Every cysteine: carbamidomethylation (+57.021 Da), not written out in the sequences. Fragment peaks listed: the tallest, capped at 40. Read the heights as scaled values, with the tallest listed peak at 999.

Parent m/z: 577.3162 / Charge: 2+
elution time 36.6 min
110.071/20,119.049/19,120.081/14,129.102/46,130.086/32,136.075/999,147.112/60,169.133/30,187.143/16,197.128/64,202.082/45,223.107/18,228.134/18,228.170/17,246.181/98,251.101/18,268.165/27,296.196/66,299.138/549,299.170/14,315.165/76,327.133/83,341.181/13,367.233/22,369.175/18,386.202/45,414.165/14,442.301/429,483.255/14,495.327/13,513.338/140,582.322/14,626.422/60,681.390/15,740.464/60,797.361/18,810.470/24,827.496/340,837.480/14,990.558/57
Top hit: YYSNLAPVVK (secure)
Modified residues: none | Elemental formula: C55H84N12O15 | Calculated monoisotopic mass: 1152.6179 Da | Precursor mass error: -0.1 ppm | Observed mass: 1152.618 Da | Residues the ladder does not order: P7-V8
Ions assigned: 129.102 -> y1-H2O | 130.086 -> y1-NH3 | 136.075 -> immonium Y | 147.112 -> y1 | 169.133 -> int. PV-CO | 197.128 -> int. PV | 202.082 -> int. SN | 223.107 -> int. YS-CO | 228.134 -> int. NL | 228.170 -> y2-H2O | 246.181 -> y2 | 251.101 -> int. YS | 268.165 -> int. APV | 296.196 -> int. PVV | 299.138 -> a2 | 299.170 -> int. NLA | 315.165 -> int. SNL | 327.133 -> b2 | 367.233 -> int. APVV | 386.202 -> int. SNLA | 414.165 -> b3 | 442.301 -> y4 | 513.338 -> y5 | 626.422 -> y6 | 740.464 -> y7 | 810.470 -> y8-NH3 | 827.496 -> y8 | 990.558 -> y9

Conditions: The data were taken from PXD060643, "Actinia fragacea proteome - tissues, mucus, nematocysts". The biological source of the sample is Actinia fragacea. Recorded for this sample: extract: SDT buffer protein extract, trypsin digest. The protease here was trypsin. Measured on Q Exactive HF.